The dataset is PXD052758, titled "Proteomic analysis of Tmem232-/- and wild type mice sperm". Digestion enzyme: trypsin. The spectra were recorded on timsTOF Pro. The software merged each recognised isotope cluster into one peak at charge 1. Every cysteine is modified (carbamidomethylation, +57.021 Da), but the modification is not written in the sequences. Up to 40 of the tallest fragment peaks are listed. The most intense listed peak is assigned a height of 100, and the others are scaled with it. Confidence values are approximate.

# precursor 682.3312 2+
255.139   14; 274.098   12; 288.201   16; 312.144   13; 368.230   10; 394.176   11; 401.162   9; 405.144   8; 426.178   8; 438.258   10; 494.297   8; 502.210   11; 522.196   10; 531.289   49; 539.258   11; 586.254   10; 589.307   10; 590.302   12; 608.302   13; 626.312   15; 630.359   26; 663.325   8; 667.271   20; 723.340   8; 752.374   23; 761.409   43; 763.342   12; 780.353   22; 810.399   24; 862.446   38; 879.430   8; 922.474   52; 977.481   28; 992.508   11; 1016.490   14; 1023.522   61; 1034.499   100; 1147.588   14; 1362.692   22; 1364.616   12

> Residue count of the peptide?
It contains 12 residues.

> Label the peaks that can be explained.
[(368.230, "y3 +LVH"), (531.289, "y4 +Y"), (630.359, "y5 +V"), (761.409, "y6 +M"), (862.446, "y7 +T"), (977.481, "y8 +D"), (1034.499, "y9 +G"), (1147.588, "y10 +I"), (502.210, "b5"), (1016.490, "y9-H2O"), (405.144, "internal-GDTM")]

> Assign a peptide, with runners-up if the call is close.
1. TDIGDTMVYLVH - 99%

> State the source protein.
Leucine--tRNA ligase, cytoplasmic (Lars1, Q8BMJ2), residues 1167 to 1178.